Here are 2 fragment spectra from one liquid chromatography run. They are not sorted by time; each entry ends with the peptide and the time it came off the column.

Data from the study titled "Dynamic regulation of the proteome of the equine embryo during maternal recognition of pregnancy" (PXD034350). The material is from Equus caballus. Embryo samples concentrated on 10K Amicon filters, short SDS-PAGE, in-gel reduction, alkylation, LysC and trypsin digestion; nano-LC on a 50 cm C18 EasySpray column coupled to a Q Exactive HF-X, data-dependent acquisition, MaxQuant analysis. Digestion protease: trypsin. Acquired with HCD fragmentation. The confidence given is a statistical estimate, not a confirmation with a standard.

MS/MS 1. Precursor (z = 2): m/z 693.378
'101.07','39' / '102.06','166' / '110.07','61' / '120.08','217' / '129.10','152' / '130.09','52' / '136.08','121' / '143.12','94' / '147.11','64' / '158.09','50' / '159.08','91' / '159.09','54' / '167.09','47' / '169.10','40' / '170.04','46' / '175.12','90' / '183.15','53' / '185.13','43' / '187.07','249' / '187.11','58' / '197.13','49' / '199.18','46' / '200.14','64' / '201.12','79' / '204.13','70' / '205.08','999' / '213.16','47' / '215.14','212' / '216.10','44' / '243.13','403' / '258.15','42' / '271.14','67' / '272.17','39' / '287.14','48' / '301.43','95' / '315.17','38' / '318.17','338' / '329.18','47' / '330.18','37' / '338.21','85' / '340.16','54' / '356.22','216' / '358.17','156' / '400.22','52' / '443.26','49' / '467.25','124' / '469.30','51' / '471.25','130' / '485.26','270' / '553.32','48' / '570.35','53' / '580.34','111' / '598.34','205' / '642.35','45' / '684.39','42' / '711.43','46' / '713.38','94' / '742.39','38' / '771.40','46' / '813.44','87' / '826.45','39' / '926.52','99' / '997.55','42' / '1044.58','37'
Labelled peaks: y1 = 205.08, y2 = 318.17, b2 = 243.13, b3 = 356.22, b4 = 485.26, b5 = 598.34, b6 = 711.43, b9 = 926.52, b10 = 997.55, y1-H2O = 187.07, b3-H2O = 338.21, b4-H2O = 467.25, b5-H2O = 580.34, a1 = 102.06, a2 = 215.14, int. AL = 185.13, int. IS = 201.12, int. SGA = 216.10, int. ISG = 258.15, int. SGAA = 287.14, int. ISGA = 329.18, int. LIEI = 469.30
Candidate sequences: {"ELIEIISGAAALE[Carbamidomethyl]": "probable"}
Recorded at 49.1 min

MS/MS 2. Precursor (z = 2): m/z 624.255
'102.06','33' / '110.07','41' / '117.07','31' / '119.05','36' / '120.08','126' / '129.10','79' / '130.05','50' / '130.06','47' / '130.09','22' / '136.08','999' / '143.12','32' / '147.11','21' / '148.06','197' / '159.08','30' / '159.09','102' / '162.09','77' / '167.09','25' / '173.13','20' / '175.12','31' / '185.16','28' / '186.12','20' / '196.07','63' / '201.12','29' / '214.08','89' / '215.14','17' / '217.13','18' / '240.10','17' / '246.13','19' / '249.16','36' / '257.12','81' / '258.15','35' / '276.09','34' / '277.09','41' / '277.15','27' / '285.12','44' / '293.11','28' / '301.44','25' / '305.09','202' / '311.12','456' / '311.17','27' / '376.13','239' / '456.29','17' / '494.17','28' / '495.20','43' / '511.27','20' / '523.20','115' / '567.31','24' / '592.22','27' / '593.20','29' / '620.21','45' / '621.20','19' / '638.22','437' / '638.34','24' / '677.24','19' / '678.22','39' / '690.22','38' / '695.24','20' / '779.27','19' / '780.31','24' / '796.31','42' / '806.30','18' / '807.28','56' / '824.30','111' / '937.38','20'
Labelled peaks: y1 = 148.06, y2 = 311.12, b2 = 305.09, b3 = 376.13, b4 = 523.20, b5 = 638.22, b6 = 824.30, b7 = 937.38, y1-H2O = 130.05, y2-H2O = 293.11, b5-H2O = 620.21, b6-H2O = 806.30, a1 = 117.07, a2 = 277.09, a4 = 495.20, a6 = 796.31, int. IY-CO = 249.16, int. IY = 277.15, int. C[Carbamidomethyl]AFD = 494.17, immonium E = 102.06, immonium F = 120.08, immonium Y = 136.08, immonium W = 159.09
Candidate sequences: {"[Carbamidomethyl]-SC[Carbamidomethyl]AFDWIYE": "probable"}
Recorded at 48.8 min